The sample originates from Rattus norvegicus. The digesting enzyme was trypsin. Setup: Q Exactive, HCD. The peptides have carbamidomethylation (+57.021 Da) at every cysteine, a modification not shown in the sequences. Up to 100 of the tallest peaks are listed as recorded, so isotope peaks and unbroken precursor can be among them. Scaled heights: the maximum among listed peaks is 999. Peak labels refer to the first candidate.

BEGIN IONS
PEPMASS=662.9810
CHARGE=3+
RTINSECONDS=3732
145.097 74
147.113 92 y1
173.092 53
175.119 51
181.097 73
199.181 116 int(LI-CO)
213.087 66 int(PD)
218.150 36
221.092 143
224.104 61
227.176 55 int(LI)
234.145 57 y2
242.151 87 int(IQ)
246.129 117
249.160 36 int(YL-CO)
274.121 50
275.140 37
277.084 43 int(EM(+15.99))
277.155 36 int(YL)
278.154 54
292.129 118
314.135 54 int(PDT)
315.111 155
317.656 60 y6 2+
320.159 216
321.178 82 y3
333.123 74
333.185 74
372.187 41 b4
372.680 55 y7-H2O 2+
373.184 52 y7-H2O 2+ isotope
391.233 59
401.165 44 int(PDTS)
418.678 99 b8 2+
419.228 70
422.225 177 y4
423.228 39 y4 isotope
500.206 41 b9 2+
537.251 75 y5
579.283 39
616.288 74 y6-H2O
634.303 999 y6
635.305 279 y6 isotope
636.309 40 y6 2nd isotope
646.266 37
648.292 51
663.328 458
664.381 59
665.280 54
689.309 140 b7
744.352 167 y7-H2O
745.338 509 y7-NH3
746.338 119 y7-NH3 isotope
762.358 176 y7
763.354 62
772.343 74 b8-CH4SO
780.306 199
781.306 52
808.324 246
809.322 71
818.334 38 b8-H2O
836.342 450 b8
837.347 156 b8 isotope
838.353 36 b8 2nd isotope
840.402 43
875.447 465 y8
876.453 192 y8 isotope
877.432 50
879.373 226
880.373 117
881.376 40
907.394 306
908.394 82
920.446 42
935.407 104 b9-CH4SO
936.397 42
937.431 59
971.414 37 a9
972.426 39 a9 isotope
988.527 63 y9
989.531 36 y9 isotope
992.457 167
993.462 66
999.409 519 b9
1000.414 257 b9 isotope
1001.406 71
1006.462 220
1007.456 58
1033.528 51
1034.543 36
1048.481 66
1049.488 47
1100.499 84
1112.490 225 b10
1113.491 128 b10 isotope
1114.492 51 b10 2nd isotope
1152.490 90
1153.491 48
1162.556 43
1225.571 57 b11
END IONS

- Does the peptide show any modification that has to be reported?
  Yes, report oxidation on M8.

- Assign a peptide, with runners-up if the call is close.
  KGGETSEM(+15.99)YLIQPDTSSK 99%

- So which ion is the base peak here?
  The m/z 634.303 peak is y6, meaning the last 6 residues (PDTSSK), charge 1+.